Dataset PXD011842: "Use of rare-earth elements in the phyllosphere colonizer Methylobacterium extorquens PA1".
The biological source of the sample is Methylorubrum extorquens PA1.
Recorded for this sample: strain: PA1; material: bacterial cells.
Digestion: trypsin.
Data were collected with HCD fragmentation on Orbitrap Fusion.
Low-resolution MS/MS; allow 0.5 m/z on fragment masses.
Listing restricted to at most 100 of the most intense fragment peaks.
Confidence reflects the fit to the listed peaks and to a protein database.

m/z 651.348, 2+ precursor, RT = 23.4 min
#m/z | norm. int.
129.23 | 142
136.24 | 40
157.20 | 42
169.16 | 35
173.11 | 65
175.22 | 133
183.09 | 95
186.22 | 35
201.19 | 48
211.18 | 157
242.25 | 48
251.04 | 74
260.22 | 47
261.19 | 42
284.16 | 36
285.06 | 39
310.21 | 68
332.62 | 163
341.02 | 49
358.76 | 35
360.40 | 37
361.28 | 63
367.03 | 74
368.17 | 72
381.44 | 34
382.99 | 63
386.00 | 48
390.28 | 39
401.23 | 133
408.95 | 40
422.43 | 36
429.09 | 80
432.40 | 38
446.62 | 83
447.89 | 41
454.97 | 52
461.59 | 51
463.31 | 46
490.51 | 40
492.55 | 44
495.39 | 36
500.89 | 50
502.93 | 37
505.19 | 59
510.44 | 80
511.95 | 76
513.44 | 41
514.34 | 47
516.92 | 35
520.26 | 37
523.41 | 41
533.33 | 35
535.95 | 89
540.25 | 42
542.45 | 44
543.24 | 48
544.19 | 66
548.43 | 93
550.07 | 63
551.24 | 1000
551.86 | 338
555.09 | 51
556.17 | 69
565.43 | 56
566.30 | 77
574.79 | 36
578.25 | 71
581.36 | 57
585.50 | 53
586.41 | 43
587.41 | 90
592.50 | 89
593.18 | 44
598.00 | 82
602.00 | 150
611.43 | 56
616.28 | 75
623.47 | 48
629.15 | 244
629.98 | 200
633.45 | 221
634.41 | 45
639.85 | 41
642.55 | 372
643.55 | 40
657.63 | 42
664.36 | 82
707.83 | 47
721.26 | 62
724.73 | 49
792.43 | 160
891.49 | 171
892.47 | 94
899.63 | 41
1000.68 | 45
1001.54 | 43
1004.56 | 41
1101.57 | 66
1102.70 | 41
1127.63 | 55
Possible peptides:
1. VTPLVAEEC[+57.0215]RK (confidence 99%)
Modified residues: carbamidomethylation on C9
Formula: C55H96N16O18S
Monoisotopic mass: 1300.6809 Da
Matched intensity: 34%
Bonds covered: 8 of 10
Species: Methylorubrum extorquens
Observed mass: 1300.681 Da
Residues the ladder does not order: C9-K11
Peak annotations: 129.23: y1-H2O, 173.11: a2, 183.09: b2-H2O, 201.19: b2, 446.62: y7^2+, 463.31: y3, 510.44: b5, 551.24: y9^2+, 581.36: b6, 592.50: y4, 602.00: y10^2+, 642.55: p-H2O^2+, 792.43: y6, 891.49: y7, 892.47: y7 M+1, 1004.56: y8, 1101.57: y9, 1102.70: y9 M+1